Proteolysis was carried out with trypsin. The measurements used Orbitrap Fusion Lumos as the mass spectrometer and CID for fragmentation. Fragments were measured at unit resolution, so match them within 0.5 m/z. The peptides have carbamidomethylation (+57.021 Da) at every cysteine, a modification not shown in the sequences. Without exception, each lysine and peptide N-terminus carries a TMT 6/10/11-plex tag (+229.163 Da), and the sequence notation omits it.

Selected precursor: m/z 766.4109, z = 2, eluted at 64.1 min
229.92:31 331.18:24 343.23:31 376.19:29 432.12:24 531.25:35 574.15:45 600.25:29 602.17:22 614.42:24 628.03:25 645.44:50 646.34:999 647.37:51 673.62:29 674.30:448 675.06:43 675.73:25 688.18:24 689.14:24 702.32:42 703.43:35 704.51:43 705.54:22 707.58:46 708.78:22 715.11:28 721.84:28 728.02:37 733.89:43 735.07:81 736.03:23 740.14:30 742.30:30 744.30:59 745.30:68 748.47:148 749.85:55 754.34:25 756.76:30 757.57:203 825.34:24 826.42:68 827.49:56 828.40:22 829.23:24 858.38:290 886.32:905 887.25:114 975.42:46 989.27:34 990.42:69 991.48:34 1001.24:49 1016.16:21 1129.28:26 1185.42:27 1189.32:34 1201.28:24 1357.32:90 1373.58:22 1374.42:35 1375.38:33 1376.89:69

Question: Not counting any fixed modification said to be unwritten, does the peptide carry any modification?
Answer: Modifications to report: none.

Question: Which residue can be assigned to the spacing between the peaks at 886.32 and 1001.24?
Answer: Peak-to-peak difference 114.92; matches aspartate (D), residue mass 115.03.

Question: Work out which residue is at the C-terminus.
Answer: Arginine, symbol R.

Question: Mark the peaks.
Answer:
b4+ 646.34
y8+ 886.32
y6+ 674.30
b6+ 858.38
precursor-H2O++ 757.57
y8+ iso1 887.25
b11+ 1357.32
b4+ iso1 647.37
y9+ 1001.24
b3+ 531.25
b2+ 432.12
b1+ 331.18

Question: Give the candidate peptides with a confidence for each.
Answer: TTVDPDTGIIDR (confidence 99%)

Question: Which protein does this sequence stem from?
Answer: Mitochondrial amidoxime reducing component 2 (Mtarc2, Q922Q1), residues 277 to 288.

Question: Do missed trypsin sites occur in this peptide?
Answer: Missed sites: 0.

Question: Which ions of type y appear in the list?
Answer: y6, y8 and y9.